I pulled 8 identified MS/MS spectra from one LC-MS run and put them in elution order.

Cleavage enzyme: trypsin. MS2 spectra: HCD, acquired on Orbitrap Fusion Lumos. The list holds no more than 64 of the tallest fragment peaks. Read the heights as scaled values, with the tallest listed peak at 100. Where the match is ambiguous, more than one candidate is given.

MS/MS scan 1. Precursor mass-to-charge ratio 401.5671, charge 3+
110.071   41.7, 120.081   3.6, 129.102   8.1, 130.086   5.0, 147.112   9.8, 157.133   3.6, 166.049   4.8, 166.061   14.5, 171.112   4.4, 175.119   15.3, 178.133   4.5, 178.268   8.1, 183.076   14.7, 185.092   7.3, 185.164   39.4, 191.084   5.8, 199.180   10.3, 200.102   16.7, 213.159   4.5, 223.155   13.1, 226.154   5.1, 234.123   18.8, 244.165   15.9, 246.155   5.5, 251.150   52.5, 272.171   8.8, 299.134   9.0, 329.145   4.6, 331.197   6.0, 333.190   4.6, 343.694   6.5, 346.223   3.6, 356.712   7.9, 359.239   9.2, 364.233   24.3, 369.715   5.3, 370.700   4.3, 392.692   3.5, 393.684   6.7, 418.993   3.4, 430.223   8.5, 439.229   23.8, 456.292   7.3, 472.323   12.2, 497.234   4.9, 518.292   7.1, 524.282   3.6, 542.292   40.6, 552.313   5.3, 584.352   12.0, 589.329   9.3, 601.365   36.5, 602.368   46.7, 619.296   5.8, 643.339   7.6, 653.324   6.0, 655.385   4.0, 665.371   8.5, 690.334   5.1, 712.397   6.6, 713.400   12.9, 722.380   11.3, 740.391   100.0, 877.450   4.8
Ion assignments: y1 147.112, y2 244.165, y3 331.197, y5 542.292, y6 643.339, y7 740.391, y7++ 370.700, y8 877.450, y8++ 439.229, y10++ 552.313, b2 213.159, y1-H2O 129.102, y1-NH3 130.086, y2-H2O 226.154, y5-H2O 524.282, y7-H2O 722.380, y8-H2O++ 430.223, a2 185.164, int. PNS 299.134, int. ILH 364.233, int. PTPNS 497.234, H immonium 110.071
First choice: VILHPTPNSPK, probability 99%
Probable co-eluting peptide: AQEILAR (2+, m/z 400.73): y1 175.119, b2 200.102, y2 246.155, b3 329.145, y3 359.239, y4 472.323, y5 601.365

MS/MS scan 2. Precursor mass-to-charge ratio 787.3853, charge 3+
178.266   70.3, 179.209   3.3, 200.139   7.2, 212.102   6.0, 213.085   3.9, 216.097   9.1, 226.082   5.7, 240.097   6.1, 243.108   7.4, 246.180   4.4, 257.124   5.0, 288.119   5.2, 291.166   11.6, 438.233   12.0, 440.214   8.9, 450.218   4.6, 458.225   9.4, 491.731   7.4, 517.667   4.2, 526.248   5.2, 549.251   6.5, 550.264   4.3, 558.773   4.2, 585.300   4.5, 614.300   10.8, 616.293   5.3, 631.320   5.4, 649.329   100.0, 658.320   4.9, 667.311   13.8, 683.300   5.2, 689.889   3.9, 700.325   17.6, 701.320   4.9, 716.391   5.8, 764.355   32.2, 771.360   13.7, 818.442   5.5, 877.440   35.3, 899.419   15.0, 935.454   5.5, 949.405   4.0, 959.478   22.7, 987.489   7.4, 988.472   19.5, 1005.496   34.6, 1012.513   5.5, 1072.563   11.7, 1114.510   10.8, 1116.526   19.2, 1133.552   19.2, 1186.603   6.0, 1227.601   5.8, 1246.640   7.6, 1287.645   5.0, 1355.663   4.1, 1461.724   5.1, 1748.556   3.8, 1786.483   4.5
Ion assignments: y3 291.166, y4 438.233, y6 649.329, y7 764.355, y8 877.440, y9 1005.496, y10 1133.552, y11 1246.640, y13 1461.724, b2 243.108, b6 700.325, b7 771.360, b8 899.419, b8++ 450.218, b10 1114.510, b11 1227.601, b11++ 614.300, b12 1355.663, y6-H2O 631.320, y9-H2O 987.489, y9-NH3 988.472, y10-NH3 1116.526, y10-NH3++ 558.773, b2-NH3 226.082, b6-NH3 683.300, b9-H2O++ 491.731, b10-NH3++ 549.251, int. PN 212.102, int. DP 213.085, int. TN 216.097, int. QQ 257.124, int. IDPN 440.214, int. KDDV 458.225
First choice: NQKDDVAQTNLQQIDPNFGSK, probability 99%

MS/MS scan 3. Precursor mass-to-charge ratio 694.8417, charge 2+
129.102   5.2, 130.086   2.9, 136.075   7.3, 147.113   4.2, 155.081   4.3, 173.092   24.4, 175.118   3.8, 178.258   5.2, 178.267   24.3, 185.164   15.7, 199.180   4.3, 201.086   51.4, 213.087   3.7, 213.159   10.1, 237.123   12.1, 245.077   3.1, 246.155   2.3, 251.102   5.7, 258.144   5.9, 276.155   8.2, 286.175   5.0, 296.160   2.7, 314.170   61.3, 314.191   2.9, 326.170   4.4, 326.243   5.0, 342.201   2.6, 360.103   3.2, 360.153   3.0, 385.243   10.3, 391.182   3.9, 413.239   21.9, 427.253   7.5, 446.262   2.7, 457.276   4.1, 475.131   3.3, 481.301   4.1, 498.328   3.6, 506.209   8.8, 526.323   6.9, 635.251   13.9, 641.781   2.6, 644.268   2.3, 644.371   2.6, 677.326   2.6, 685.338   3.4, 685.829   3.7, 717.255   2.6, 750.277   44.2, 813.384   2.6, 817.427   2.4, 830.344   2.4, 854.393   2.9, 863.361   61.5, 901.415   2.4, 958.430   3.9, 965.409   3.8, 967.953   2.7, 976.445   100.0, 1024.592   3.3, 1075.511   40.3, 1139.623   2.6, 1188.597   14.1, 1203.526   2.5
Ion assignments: y1 147.113, y2 276.155, y3 391.182, y4 506.209, y5 635.251, y6 750.277, y7 863.361, y8 976.445, y9 1075.511, y10 1188.597, b2 201.086, b3 314.170, b4 413.239, b5 526.323, y1-H2O 129.102, y1-NH3 130.086, y2-H2O 258.144, y8-H2O 958.430, b3-H2O 296.160, a2 173.092, a3 286.175, a4 385.243, a5 498.328, int. LV-CO 185.164, int. LV 213.159, int. DE 245.077, int. LVL 326.243, int. ELV 342.201, int. DED 360.103, int. DEDD 475.131
First choice: AELVLIDEDDEK, probability 99%

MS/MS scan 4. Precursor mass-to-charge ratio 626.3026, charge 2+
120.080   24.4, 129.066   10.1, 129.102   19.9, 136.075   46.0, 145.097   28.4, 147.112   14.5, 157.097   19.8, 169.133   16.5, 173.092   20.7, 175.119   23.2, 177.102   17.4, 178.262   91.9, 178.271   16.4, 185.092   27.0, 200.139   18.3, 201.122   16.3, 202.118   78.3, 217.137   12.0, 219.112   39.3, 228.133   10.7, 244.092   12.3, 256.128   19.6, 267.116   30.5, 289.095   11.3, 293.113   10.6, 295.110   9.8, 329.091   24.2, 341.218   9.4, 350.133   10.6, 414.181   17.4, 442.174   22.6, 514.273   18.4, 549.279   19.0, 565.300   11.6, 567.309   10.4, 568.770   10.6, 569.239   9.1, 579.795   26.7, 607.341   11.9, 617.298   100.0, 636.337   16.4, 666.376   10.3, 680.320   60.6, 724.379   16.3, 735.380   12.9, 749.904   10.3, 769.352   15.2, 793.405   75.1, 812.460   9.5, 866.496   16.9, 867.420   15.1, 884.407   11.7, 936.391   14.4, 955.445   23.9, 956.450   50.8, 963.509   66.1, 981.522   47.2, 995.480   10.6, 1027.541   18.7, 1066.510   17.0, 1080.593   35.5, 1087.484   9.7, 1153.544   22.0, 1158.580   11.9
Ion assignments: y1 175.119, y4 549.279, y5 680.320, y6 793.405, y8 963.509, b2 289.095, b3-NH3 329.091, b4-NH3 442.174, prec-H2O++ 617.298
First choice: QC(+57.02)GLLMC(+57.02)ITR, probability 99%

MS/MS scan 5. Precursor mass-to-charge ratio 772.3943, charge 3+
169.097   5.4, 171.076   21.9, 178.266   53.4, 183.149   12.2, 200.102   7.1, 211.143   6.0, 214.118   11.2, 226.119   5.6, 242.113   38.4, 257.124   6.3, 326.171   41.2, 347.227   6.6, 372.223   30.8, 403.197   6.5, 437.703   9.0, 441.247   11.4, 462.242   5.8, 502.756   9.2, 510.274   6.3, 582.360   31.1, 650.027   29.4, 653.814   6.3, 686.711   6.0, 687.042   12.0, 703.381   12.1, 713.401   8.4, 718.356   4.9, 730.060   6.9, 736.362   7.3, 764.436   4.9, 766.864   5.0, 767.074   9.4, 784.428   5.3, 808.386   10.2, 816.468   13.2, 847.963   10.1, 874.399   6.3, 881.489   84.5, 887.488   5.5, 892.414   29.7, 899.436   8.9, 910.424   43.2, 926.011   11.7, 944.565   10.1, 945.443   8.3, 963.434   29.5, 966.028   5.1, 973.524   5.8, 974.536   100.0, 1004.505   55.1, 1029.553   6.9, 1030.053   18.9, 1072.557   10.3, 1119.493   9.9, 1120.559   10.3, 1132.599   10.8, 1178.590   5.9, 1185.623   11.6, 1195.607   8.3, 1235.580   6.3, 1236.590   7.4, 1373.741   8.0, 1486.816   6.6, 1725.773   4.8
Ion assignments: y3 372.223, y5 582.360, y6 713.401, y7 784.428, y8 881.489, y8++ 441.247, y11 1195.607, y13++ 703.381, b8 736.362, b10 910.424, b12 1120.559, b13 1235.580, y11-NH3 1178.590, b8-H2O 718.356, b10-H2O 892.414, int. PID 326.171, int. PAMPL 510.274, b13 13C 1236.590
First choice: TPGPPSAQSSPIDAQPAMPLPQK, probability 90%

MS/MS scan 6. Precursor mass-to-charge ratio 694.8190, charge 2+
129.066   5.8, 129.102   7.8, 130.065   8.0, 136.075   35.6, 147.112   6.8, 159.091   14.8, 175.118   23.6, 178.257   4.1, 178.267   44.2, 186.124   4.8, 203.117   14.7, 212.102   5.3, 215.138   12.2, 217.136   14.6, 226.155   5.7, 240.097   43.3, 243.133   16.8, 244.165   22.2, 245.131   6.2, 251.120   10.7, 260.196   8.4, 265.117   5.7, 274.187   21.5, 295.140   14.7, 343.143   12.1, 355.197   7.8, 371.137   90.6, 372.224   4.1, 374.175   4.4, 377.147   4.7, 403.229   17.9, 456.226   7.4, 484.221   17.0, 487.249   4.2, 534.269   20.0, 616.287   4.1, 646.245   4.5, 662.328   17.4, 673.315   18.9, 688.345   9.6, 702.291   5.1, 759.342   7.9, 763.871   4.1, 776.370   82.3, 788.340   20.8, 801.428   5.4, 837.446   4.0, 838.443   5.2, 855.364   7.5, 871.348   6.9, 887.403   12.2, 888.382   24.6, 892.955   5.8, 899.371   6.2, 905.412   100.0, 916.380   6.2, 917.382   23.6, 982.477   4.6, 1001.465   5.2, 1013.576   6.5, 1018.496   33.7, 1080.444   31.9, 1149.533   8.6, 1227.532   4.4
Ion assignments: y1 175.118, y2 274.187, y3 403.229, y4 534.269, y5 662.328, y6 776.370, y7 905.412, y8 1018.496, y9 1149.533, b2 240.097, b3 371.137, b4 484.221, b7 855.364, y6-NH3 759.342, y7-H2O 887.403, y7-NH3 888.382, y8-NH3 1001.465, a2 212.102, a3 343.143, a4 456.226, int. LE-CO 215.138, int. ML-CO 217.136, int. LE 243.133, int. ML 245.131, int. MLE 374.175
First choice: (-17.03)-QQMLENQMEVR, probability 99%

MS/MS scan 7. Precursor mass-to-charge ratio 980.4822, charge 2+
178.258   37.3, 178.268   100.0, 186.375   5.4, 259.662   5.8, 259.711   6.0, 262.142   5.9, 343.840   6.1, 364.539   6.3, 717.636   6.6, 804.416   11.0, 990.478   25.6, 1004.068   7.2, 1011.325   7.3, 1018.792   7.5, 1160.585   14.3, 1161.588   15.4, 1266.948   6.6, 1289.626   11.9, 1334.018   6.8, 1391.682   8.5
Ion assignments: y6 804.416, y8 990.478, y10 1160.585, y11 1289.626, y10 13C 1161.588
First choice: LVNQDTEGIGEIC(+57.02)LWGR, probability 90%

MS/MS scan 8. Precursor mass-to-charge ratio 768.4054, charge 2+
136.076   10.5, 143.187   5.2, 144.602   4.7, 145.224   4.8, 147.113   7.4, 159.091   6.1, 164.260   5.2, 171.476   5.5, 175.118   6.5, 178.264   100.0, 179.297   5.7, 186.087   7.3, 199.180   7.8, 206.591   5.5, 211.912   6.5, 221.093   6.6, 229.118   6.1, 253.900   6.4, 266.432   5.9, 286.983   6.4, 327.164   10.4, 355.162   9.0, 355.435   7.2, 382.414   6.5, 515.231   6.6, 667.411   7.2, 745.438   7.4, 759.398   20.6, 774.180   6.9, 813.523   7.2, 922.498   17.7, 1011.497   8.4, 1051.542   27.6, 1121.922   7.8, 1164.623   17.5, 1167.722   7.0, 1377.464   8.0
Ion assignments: y1 175.118, y8 922.498, y9 1051.542, y10 1164.623, b2 186.087, b4-NH3 355.162, prec-H2O++ 759.398
First choice: QGSVIEFSTILEGR, probability 90%